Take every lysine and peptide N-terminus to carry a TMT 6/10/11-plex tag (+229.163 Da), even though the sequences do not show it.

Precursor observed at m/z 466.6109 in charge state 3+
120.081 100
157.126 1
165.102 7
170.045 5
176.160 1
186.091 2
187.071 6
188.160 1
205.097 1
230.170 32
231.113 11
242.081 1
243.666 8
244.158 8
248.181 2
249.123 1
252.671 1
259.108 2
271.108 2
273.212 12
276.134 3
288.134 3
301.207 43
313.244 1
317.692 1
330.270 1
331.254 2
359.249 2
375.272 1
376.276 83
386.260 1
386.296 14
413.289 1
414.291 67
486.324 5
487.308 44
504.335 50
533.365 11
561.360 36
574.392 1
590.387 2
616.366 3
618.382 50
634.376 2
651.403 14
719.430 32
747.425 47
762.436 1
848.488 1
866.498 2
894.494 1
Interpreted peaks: 376.276 is y1 +K; 504.335 is y2 +Q; 252.671 is y2^2+; 651.403 is y3 +F; 618.382 is b3 +IFQ; 747.425 is b4 +E; 894.494 is b5 +F; 359.249 is y1-17; 486.324 is y2-18; 487.308 is y2-17; 244.158 is y2-17^2+; 634.376 is y3-17; 317.692 is y3-17^2+; 762.436 is y4-18; 590.387 is a3; 719.430 is a4; 866.498 is a5; 276.134 is internal FQ; 120.081 is Imm-F; 230.170 is whole tag
First choice: IFQEFQK
Assignment confidence: highly likely, 90%
Modified residues: only the fixed ones | Calculated monoisotopic mass: 1396.8120 Da | Bond coverage: 4 of 6 | Source protein: Muscle-specific protein 300 kDa (Msp300, M9MRD1) | Residues: 1131-1137 | Taxon: Drosophila melanogaster

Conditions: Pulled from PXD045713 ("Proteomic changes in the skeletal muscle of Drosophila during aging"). The sample was prepared from Drosophila melanogaster. Conditions of this sample: run type: fraction series; strain: w1118; material: thorax (skeletal muscle), male; mixed conditions: age 1 week and 8 weeks; fraction: 8. Proteolysis was carried out with trypsin. The fragmentation method was HCD, and the measurements were made on Orbitrap Fusion.